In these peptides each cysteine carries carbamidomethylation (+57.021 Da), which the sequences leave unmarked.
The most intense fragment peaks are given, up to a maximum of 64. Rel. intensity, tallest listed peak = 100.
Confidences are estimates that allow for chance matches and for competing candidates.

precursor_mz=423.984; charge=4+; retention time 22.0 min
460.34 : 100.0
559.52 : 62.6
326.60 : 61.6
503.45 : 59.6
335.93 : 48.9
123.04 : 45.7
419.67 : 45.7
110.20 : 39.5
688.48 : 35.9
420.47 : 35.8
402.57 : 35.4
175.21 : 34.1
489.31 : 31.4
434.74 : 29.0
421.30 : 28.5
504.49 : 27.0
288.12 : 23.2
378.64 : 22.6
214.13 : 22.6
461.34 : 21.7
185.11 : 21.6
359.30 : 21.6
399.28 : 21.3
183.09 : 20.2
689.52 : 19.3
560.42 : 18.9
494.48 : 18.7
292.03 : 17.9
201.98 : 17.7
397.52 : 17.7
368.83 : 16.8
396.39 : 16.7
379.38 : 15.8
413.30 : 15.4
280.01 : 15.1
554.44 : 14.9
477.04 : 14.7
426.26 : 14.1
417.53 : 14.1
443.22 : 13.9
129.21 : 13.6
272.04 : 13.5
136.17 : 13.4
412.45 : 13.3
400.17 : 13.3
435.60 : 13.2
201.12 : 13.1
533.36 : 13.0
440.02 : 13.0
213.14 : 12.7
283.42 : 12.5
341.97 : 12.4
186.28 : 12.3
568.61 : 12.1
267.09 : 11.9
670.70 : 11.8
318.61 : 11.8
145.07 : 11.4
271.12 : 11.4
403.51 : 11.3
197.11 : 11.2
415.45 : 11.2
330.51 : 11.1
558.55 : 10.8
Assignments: y1 +R at 175.21, y3 +AL at 359.30, y4 +T at 460.34, y5 +V at 559.52, y6 +E at 688.48, b2 +GR at 214.13, b3 +G at 271.12, b3^2 at 136.17, b4 +K at 399.28, b9^2 at 434.74, b10^2 +H at 503.45, b10^3 at 335.93, b2-NH3 at 197.11, precursor-H2O^4 at 419.67, immonium H at 110.20, y4 M+1 at 461.34, y5 M+1 at 560.42, y6 M+1 at 689.52
Likeliest peptide: GRGKPDGSLHEVTALR - 0.99
PTMs: none | Chemical formula: C71H121N25O23 | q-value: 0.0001 | Order not fixed by the main ion series: G1-R2, P5-L9, A14-L15

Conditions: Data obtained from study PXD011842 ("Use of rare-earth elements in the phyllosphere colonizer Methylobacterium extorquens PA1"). The origin of the sample is Methylorubrum extorquens PA1. Conditions of this sample: strain: PA1; material: bacterial cells; setting: in planta (Arabidopsis thaliana phyllosphere). Proteins were digested with trypsin. Fragmentation was carried out by HCD, with Orbitrap Fusion as the instrument. Fragments were measured at unit resolution, so match them within 0.5 m/z.